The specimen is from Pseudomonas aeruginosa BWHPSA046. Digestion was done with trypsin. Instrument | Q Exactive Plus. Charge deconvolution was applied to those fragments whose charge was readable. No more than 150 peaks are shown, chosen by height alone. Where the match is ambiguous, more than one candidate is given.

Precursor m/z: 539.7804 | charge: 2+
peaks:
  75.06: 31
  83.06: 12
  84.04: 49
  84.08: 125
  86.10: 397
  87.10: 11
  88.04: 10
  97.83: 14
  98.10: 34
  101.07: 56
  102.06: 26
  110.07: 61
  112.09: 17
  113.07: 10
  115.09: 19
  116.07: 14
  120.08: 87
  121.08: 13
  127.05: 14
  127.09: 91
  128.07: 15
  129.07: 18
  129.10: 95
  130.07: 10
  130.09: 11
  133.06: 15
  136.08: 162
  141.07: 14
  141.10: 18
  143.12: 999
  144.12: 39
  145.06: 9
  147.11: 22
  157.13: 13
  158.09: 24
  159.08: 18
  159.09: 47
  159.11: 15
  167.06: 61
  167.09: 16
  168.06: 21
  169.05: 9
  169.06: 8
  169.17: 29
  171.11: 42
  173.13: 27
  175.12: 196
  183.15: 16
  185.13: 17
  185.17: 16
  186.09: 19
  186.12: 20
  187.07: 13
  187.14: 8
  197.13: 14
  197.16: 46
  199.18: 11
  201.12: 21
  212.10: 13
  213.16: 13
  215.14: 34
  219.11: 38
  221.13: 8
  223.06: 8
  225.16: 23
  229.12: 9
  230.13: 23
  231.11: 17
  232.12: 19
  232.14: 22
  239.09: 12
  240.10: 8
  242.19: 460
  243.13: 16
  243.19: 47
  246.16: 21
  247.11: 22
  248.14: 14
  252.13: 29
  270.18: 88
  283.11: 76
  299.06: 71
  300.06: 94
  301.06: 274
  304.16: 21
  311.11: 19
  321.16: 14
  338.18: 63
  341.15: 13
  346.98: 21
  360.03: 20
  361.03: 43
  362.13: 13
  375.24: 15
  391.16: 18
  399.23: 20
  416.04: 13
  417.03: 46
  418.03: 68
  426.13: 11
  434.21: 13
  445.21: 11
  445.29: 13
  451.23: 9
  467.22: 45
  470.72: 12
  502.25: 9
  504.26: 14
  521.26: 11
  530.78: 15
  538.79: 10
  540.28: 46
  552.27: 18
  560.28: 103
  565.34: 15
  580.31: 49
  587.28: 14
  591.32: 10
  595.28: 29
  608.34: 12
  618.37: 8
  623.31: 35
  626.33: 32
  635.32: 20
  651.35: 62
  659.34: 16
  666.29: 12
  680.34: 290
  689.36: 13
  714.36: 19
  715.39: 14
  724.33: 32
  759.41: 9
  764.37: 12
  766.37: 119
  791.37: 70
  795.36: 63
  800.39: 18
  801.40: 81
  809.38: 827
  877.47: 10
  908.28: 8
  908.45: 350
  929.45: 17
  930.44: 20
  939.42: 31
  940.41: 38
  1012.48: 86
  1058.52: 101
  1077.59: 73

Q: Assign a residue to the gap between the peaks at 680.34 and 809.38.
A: Gap of 129.04 observed, consistent with residue mass 129.04 for glutamate (E).

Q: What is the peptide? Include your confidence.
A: (cam)-IVEGATFER (strong, 85%)

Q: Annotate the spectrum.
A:
y1 +R 175.12
y2 +E 304.16
y3 +F 451.23
y4 +T 552.27
y5 +A 623.31
y6 +G 680.34
y7 +E 809.38
y8 +V 908.45
b1 +(cam)-I 171.11
b2 +V 270.18
b3 +E 399.23
y1-NH3 158.09
y7-H2O 791.37
a1 143.12
a2 242.19
precursor-H2O++ 530.78
GA-CO internal 101.07
GA internal 129.07
EG-CO internal 159.08
EG-H2O internal 169.06
EG internal 187.07
VE-CO internal 201.12
VE internal 229.12
immonium E-H2O 84.04
immonium L/I 86.10
immonium E 102.06
immonium R-NH3 112.09
immonium F 120.08
immonium L/I isotope 87.10
immonium F isotope 121.08
a1 isotope 144.12
a2 isotope 243.19

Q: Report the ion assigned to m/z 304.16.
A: The ion at m/z 304.16 is y2, corresponding to the last 2 residues (ER), charge 1+.